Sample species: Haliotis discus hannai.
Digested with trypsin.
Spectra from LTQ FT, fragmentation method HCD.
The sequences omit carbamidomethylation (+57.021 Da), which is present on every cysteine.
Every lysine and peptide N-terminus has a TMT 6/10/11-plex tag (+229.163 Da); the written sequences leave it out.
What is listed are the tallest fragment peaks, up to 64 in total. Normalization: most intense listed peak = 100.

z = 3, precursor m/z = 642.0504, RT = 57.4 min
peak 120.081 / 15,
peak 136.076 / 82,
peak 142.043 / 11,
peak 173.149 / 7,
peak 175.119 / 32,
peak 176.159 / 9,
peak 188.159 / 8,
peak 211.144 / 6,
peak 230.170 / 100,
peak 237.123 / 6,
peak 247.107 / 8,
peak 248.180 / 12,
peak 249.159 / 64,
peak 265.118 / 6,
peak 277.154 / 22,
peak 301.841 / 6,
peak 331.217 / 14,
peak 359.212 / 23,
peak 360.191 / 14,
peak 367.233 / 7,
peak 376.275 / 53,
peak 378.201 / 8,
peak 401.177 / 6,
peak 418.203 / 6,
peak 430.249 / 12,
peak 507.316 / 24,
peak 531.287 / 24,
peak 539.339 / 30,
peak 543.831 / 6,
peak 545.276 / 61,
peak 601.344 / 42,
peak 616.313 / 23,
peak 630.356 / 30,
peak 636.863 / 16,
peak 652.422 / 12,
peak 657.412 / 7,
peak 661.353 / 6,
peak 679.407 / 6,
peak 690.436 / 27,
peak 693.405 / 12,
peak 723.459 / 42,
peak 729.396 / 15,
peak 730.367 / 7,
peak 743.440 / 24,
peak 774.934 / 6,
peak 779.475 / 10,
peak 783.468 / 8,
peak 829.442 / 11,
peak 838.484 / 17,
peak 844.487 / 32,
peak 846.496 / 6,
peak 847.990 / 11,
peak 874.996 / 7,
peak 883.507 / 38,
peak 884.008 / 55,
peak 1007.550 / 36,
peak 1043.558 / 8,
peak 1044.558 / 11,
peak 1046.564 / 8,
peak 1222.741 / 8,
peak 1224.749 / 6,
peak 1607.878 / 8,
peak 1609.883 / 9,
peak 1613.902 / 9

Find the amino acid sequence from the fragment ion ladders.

Precursor m/z = 642.0504, charge = 3+, neutral mass = 1923.129 Da.

Reading from the C-terminal end, the y series starts at water plus a proton (19.018):
y1 376.275: +357.257 = K(+229.16)
y2 539.339: +163.064 = Y
y3 652.422: +113.083 = L/I
y4 723.459: +71.037 = A
y5 838.484: +115.025 = D
What is left from the last y ion to MH+: 1085.65 = a stretch that the mass alone does not identify

The b series goes from the N-terminus, and its starting value is a proton (1.007):
b1 359.212: +358.205 = E with the terminal +229.16
b2 430.249: +71.037 = A
b3 545.276: +115.027 = a mass that would fit D
b4 616.313: +71.037 = A
b5 729.396: +113.083 = L/I

Given the precursor mass, the b ion at 729.396 and the y ion at 838.484 break bonds that are 357.26 apart: K(+229.16)

Reading, N- to C-terminus: EA[115.027]ALKDALYK (unresolved stretches are given as masses). I and L are not distinguished.

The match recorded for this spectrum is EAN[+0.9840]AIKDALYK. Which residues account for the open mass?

- N[+0.9840]: calculated 115.027, observed 115.027
The peptide's calculated mass is 1923.129 Da.

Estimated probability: 0.99
Explained peaks:
mz,ion
136.076,Imm-Y
230.170,tag ion
331.217,a1
359.212,b1
376.275,y1
430.249,b2
539.339,y2
543.831,b6++
545.276,b3
601.344,b7++
616.313,b4
636.863,b8++
652.422,y3
657.412,int. N[+0.9840]AIK
690.436,y8++
693.405,b9++
723.459,y4
729.396,b5
774.934,b10++
783.468,y10++
838.484,y5